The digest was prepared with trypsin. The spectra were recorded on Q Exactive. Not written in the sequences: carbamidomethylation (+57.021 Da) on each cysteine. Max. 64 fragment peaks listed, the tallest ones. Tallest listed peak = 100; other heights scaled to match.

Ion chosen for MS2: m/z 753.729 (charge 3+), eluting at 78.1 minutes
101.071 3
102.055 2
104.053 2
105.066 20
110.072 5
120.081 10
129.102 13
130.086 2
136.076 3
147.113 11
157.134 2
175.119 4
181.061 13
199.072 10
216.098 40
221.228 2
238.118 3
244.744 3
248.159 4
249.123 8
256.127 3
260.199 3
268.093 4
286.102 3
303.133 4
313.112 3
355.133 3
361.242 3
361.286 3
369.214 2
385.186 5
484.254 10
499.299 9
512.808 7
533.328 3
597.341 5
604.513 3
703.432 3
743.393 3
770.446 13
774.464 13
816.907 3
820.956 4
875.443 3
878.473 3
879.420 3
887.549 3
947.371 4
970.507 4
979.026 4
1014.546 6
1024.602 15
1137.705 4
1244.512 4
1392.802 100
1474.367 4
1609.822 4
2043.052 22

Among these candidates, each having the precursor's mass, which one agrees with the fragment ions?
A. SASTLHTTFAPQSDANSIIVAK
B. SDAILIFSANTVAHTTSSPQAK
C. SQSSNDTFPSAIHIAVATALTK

C fits best. b and y ions that find a matching peak: 1 for A, 1 for B and 17 for C.

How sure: 90%
Fragment ions:
mz,ion
1392.802,y14
216.098,b2
1024.602,y10
770.446,y15²⁺
129.102,y1-H2O
774.464,y8
147.113,y1
199.072,b2-NH3
120.081,F immonium
249.123,TF internal
512.808,y10²⁺
110.072,H immonium
303.133,b3
970.507,y19-NH3²⁺
248.159,y2
1137.705,y11
947.371,b9-NH3
820.956,y16²⁺
979.026,y19²⁺
878.473,y17²⁺
887.549,y9
256.127,PSA internal
101.071,Q immonium
238.118,PSA-H2O internal
361.242,y3
533.328,y5
703.432,y7
286.102,b3-NH3
369.214,PSAI internal
130.086,y1-NH3